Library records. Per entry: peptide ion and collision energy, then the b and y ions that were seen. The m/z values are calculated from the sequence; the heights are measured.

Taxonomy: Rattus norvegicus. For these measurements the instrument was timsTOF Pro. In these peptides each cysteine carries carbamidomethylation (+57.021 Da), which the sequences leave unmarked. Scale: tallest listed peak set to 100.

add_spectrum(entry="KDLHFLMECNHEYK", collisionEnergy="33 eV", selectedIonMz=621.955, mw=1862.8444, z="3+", x=np.array([244.129, 310.176, 357.213, 377.716, 425.679, 439.219, 443.236, 490.201, 494.272, 507.758, 555.721, 576.278, 587.773, 641.341, 685.797, 690.321, 713.324, 754.326, 754.425, 777.845, 810.869, 850.351, 859.377, 868.382, 885.465, 979.394, 1014.508, 1110.434, 1174.538]), ab=np.array([30, 32, 48, 46, 40, 44, 47, 27, 42, 27, 89, 4, 57, 47, 63, 42, 33, 30, 100, 48, 14, 42, 38, 22, 20, 27, 24, 27, 17]), ion=["b2", "y2", "b3", "b6++", "y6++", "y3", "b7++", "y7++", "b4", "b8++", "y8++", "y4", "b9++", "b5", "y10++", "y5", "b11++", "y11++", "b6", "b12++", "y12++", "y6", "b13++", "y13++", "b7", "y7", "b8", "y8", "b9"])

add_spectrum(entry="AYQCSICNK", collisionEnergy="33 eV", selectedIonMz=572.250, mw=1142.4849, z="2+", x=np.array([363.166, 421.186, 534.270, 621.302, 723.313, 781.333, 909.392]), ab=np.array([69, 39, 67, 76, 55, 100, 42]), ion=["b3", "y3", "y4", "y5", "b6", "y6", "y7"])

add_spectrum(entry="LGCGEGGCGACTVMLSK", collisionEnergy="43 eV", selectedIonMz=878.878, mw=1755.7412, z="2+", x=np.array([234.145, 331.143, 347.229, 478.269, 517.208, 574.229, 577.338, 631.250, 678.385, 791.281, 838.416, 848.303, 909.453, 919.340, 966.475, 1079.370, 1126.505, 1180.418, 1183.527, 1240.548, 1279.486, 1369.591, 1410.527, 1523.611]), ab=np.array([22, 42, 42, 92, 43, 20, 100, 45, 24, 23, 30, 20, 8, 9, 29, 20, 25, 9, 21, 30, 11, 29, 14, 11]), ion=["y2", "b3", "y3", "y4", "b5", "b6", "y5", "b7", "y6", "b8", "y7", "b9", "y8", "b10", "y9", "b11", "y10", "b12", "y11", "y12", "b13", "y13", "b14", "b15"])